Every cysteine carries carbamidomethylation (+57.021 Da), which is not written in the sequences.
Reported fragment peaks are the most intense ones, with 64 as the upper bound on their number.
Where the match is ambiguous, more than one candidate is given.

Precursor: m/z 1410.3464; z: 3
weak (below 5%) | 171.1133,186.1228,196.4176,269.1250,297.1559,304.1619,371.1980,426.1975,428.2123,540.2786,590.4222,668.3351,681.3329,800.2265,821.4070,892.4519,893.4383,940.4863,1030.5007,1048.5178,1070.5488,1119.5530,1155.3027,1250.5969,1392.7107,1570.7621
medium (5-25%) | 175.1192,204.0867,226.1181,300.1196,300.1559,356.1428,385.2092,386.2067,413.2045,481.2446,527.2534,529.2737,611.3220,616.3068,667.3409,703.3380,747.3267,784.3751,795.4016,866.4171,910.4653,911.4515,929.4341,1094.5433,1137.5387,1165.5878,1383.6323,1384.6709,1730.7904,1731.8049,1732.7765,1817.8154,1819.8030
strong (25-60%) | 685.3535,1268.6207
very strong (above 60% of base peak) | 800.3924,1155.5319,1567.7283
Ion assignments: 175.1192 (y1); 304.1619 (y2); 529.2737 (y4); 616.3068 (y5); 703.3380 (y6); 800.3924 (y7); 929.4341 (y8); 1155.5319 (y10); 1268.6207 (y11); 1383.6323 (y12); 1567.7283 (y14); 1730.7904 (y15); 1817.8154 (y16); 171.1133 (b2); 300.1559 (b3); 428.2123 (b5); 685.3535 (b7); 910.4653 (b9); 1094.5433 (b11); 1165.5878 (b12); 667.3409 (b14^2); 1250.5969 (y11-18); 892.4519 (b9-18); 893.4383 (b9-17); 866.4171 (b18-17^2); 186.1228 (internal GK); 226.1181 (internal PQ); 297.1559 (internal PAQ); 300.1196 (internal PSD); 386.2067 (internal EAGK); 413.2045 (internal PSDL); 426.1975 (internal PAQE); 481.2446 (internal PQPSA); 1731.8049 (y15 isotope)
Top hit: GLEAGKEPQPSAPAQETGYSTLAQSYPSDLPEEPSSPQER
Certainty: probable
PTMs: none
Matched intensity: 78%
Cleavages seen: 21 of 39
Protein match: Microtubule-associated protein (MAP2, A0A6J2CJF9)
Location: 698-737
Protein's organism: Zalophus californianus
Neutral mass: 4228.017 Da

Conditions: The specimen is from Zalophus californianus. Sample conditions: material: cerebrospinal fluid; setting: stranded animals in rehabilitation, collected post-mortem. Proteins were proteolysed with trypsin. Data were collected on Orbitrap Fusion Lumos.